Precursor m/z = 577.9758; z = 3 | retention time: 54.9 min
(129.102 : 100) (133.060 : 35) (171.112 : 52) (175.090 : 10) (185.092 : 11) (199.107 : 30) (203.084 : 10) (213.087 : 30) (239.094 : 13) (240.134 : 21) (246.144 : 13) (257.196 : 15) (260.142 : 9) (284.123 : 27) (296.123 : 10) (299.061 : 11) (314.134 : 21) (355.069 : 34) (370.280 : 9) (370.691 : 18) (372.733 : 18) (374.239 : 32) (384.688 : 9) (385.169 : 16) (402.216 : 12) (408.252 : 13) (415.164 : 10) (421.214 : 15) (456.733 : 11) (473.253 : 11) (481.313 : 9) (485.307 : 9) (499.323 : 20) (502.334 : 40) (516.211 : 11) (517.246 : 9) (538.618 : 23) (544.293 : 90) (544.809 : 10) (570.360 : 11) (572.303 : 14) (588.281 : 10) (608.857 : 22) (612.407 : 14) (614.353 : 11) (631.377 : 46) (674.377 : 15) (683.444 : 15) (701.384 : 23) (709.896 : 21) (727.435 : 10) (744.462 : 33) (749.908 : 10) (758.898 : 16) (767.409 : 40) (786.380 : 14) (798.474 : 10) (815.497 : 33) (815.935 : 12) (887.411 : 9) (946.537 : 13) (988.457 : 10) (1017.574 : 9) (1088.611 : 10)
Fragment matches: 133.060 is y1, 246.144 is y2, 374.239 is y3, 502.334 is y4, 631.377 is y5, 744.462 is y6, 372.733 is y6++, 815.497 is y7, 408.252 is y7++, 946.537 is y8, 1017.574 is y9, 1088.611 is y10, 544.809 is y10++, 608.857 is y11++, 674.377 is y12++, 709.896 is y13++, 767.409 is y14++, 815.935 is y15++, 544.293 is y15+++, 199.107 is b2, 314.134 is b3, 385.169 is b4, 516.211 is b5, 786.380 is b8, 988.457 is b10, 485.307 is y4-NH3, 614.353 is y5-NH3, 727.435 is y6-NH3, 798.474 is y7-NH3, 701.384 is y13-NH3++, 758.898 is y14-NH3++, 296.123 is b3-H2O, 384.688 is b8-H2O++, 171.112 is a2, 572.303 is prec-NH3+++, 175.090 is AM-CO internal, 185.092 is PD-CO internal, 203.084 is AM internal, 213.087 is PD internal, 257.196 is KK internal, 260.142 is MK internal, 284.123 is PDA internal, 370.280 is KKL internal, 402.216 is AMKA internal, 415.164 is PDAM internal, 499.323 is LEKK internal
Proposed sequence: TPDAMKAAMALEKKLN
Assignment confidence: very high
Other contenders: n/a
Molecular formula: C74H130N20O23S2 | Explained intensity: 73% | Cleavages seen: 15 of 15 | Protein match: Ferritin light chain (FTL, P02792) | Species: Homo sapiens

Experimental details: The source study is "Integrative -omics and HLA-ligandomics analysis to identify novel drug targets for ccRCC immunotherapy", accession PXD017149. The sample was taken from Homo sapiens. Sample details: material: tumor tissue; clinical group: clear cell renal cell carcinoma; extract: HLA class II peptides (Tü39 and L243 immunoprecipitation). No protease was added before measurement. Mass spectrometer LTQ Orbitrap, fragmentation HCD.